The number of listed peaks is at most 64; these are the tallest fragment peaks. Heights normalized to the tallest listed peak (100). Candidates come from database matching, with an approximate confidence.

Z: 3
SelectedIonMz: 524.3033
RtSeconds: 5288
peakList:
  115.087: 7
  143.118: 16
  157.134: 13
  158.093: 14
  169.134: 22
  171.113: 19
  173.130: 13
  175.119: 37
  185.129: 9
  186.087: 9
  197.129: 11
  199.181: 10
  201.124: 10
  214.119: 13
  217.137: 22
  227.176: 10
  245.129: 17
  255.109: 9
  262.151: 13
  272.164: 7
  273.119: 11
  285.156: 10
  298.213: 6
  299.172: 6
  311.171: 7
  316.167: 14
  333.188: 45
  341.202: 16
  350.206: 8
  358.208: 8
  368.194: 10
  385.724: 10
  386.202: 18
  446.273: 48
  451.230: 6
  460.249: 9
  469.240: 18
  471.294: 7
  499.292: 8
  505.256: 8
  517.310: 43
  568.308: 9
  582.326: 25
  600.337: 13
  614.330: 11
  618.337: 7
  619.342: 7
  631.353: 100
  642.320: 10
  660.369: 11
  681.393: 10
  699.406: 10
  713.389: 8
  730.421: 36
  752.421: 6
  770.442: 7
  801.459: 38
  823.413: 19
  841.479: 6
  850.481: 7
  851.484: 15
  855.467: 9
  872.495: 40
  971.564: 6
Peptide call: LGGSAITVAAVNALASR (confidence 99%)
Chemical formula: C67H119N21O22; Monoisotopic mass: 1569.8839 Da; Share of listed intensity explained: 70%; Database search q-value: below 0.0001; Protein: Precorrin-8X methylmutase (Pden_2534, A1B527); Position in protein: 191-207; Taxon: Paracoccus denitrificans; Order taken from the database: L1-G2, G3-A5
Marked peaks:
143.118  a2
157.134  internal-AI-CO
158.093  y1-NH3
171.113  b2
173.130  internal-TV-CO
175.119  y1
185.129  internal-AI
186.087  internal-NA
201.124  internal-TV
214.119  internal-VN
262.151  y2
273.119  internal-GGSA
285.156  internal-AVN
299.172  internal-NAL
333.188  y3
358.208  a5
368.194  b5-H2O
386.202  b5
446.273  y4
471.294  a6
499.292  b6
517.310  y5
582.326  b7-H2O
600.337  b7
614.330  y6-NH3
631.353  y6
681.393  b8-H2O
699.406  b8
713.389  y7-NH3
730.421  y7
770.442  b9
801.459  y8
841.479  b10
855.467  y9-NH3
872.495  y9
971.564  y10

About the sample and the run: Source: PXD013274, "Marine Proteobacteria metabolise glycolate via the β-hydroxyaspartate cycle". Organism of origin: Paracoccus denitrificans PD1222. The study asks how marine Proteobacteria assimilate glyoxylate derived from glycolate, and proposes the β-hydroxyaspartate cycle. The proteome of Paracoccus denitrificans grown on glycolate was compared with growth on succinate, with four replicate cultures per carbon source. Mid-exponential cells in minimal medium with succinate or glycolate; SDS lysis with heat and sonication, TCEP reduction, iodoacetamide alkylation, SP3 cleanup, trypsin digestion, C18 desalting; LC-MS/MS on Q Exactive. Sample conditions: strain: PD1222; material: cells; time: mid-exponential phase; extract: SDS lysate, tryptic peptides (SP3). The protein sample was treated with trypsin for digestion. Instrument: Q Exactive.